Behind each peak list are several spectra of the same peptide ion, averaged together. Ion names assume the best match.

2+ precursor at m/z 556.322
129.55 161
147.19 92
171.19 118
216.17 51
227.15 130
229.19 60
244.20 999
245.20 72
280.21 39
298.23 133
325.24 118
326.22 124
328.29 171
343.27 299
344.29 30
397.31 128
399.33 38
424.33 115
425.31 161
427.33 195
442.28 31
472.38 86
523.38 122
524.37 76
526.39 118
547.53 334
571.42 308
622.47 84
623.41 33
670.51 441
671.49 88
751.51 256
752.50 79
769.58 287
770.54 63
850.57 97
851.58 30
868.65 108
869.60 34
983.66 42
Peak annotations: 147.19 is y1 +K, 472.38 is y4 +EVP, 571.42 is y5 +V, 670.51 is y6 +V, 769.58 is y7 +V, 868.65 is y8 +V, 983.66 is y9 +D, 442.28 is b4, 227.15 is b2-NH3, 325.24 is b3-H2O, 326.22 is b3-NH3, 424.33 is b4-H2O, 425.31 is b4-NH3, 523.38 is b5-H2O, 622.47 is b6-H2O, 751.51 is b7-H2O, 850.57 is b8-H2O, 216.17 is a2, 244.20 is b2 or y2, 343.27 is b3 or y3, 547.53 is prec-H2O²⁺, 671.49 is y6+i, 770.54 is y7+i, 869.60 is y8+i
Potential peptides:
  QDVVVVEVPK - 98%
Modified residues: none | Molecular formula: C50H86N12O16 | Backbone bonds with an ion: 7 of 9 | From protein: Chalcone synthase C2 (C2, P24825) | Position in protein: 99-108

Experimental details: Taxon: Zea mays. Ions fragmented via HCD. Fragment m/z values are accurate only to about 0.5.